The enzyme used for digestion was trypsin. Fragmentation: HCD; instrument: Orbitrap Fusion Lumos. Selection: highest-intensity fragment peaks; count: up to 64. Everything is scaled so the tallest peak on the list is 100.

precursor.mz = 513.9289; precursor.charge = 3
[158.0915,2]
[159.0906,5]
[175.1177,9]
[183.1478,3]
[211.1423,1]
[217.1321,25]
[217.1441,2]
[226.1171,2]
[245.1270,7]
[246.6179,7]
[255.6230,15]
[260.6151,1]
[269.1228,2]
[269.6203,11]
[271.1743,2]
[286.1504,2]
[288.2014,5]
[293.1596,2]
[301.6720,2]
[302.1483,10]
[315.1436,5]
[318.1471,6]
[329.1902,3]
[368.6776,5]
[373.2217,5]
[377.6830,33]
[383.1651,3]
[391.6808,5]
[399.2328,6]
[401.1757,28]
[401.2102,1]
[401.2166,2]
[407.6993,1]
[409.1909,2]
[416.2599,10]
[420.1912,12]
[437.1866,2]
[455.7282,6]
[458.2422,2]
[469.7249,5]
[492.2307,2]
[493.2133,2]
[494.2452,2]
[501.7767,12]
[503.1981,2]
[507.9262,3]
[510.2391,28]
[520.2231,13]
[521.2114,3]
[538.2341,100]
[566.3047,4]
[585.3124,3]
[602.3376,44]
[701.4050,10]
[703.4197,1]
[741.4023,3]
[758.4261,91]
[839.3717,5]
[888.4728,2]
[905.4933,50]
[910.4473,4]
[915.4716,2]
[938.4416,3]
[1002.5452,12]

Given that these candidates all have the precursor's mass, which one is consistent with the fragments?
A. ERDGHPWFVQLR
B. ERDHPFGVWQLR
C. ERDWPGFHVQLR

The answer is ERDHPFGVWQLR, option B.

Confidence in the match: 99%
Assignments: {"158.0915": "y1-NH3+", "159.0906": "immonium W", "175.1177": "y1+", "217.1321": "internal PF-CO", "245.1270": "internal PF", "260.6151": "b4-H2O++", "269.1228": "b2-NH3+", "269.6203": "b4++", "271.1743": "y2-NH3+", "286.1504": "b2+", "288.2014": "y2+", "293.1596": "y4-NH3++", "301.6720": "y4++", "302.1483": "internal PFG", "315.1436": "internal WQ", "318.1471": "b5++", "383.1651": "b3-H2O+", "391.6808": "b6++", "399.2328": "y3-NH3+", "401.1757": "b3+", "401.2166": "internal PFGV", "409.1909": "internal RDH", "416.2599": "y3+", "420.1912": "b7++", "469.7249": "b8++", "501.7767": "y8++", "507.9262": "precursor-H2O+++", "510.2391": "a4+", "520.2231": "b4-H2O+", "521.2114": "b4-NH3+", "538.2341": "b4+", "585.3124": "y4-NH3+", "602.3376": "y4+", "701.4050": "y5+", "741.4023": "y6-NH3+", "758.4261": "y6+", "839.3717": "b7+", "888.4728": "y7-NH3+", "905.4933": "y7+", "910.4473": "a8+", "938.4416": "b8+", "1002.5452": "y8+"}